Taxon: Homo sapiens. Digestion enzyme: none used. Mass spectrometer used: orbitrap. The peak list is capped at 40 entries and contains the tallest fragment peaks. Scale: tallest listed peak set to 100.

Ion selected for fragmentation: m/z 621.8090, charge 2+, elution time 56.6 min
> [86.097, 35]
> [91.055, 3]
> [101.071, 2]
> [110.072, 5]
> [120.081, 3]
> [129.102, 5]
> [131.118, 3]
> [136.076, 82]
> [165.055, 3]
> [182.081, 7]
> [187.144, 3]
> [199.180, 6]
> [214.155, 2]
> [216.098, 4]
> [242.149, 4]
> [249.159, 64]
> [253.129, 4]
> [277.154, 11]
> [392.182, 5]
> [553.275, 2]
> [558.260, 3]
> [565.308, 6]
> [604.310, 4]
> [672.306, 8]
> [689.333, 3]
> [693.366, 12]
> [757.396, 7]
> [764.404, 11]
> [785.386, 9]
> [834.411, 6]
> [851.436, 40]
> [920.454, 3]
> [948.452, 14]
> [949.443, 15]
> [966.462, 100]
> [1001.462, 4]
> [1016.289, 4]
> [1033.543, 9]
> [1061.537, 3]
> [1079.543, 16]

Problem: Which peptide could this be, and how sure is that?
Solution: YLDSAQRNLY, 99%

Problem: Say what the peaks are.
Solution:
86.10 → imm L/I
101.07 → imm Q
136.08 → imm Y
182.08 → y1
249.16 → a2
277.15 → b2
392.18 → b3
565.31 → y4
693.37 → y5
764.40 → y6
834.41 → b7
851.44 → y7
920.45 → a8
948.45 → b8
949.44 → y8-NH3
966.46 → y8
1033.54 → a9
1061.54 → b9
1079.54 → y9

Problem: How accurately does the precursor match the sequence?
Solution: Compared with the calculated m/z (621.8093), the error amounts to -0.5 ppm.

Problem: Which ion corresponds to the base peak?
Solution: The signal at m/z 966.462 is annotated y8: the last 8 residues (DSAQRNLY), charge 1+.

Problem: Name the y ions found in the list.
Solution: y1, y4, y5, y6, y7, y8 and y9.